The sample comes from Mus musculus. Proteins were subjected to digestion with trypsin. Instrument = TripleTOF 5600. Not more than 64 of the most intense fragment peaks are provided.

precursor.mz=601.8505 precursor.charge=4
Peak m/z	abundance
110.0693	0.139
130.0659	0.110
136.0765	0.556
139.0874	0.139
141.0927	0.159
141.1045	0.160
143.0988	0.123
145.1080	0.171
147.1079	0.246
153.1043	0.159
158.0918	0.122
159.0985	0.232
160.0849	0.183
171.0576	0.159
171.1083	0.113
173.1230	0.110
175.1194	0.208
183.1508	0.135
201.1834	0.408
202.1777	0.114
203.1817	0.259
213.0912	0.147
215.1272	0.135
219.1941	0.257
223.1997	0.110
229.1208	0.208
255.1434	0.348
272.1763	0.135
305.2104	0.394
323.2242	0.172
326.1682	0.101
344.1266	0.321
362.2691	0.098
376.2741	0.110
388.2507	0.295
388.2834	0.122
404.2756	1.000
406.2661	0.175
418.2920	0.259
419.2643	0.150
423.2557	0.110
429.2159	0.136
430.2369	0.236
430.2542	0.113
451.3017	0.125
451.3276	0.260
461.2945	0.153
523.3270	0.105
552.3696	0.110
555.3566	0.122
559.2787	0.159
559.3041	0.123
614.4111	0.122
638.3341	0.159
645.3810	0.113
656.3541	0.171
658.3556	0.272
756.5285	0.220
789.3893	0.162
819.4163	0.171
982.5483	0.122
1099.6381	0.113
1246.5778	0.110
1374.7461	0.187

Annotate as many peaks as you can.
175.1194 -> y1; 272.1763 -> y2; 430.2369 -> y4; 559.2787 -> y5; 658.3556 -> y6; 789.3893 -> y7; 404.2756 -> b1; 614.4111 -> b3; 158.0918 -> y1-NH3; 255.1434 -> y2-NH3; 344.1266 -> int(PMD); 756.5285 -> int(PILK(+304.21)); 305.2104 -> tag ion

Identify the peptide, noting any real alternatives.
(+304.21)-VPILK(+304.21)PMDLMVEASPR 0.99

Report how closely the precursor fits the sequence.
Calculated m/z: 601.8534; error: -4.7 ppm.

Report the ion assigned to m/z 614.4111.
That peak, m/z 614.4111, is b3: the first 3 residues (VPI), charge 1+.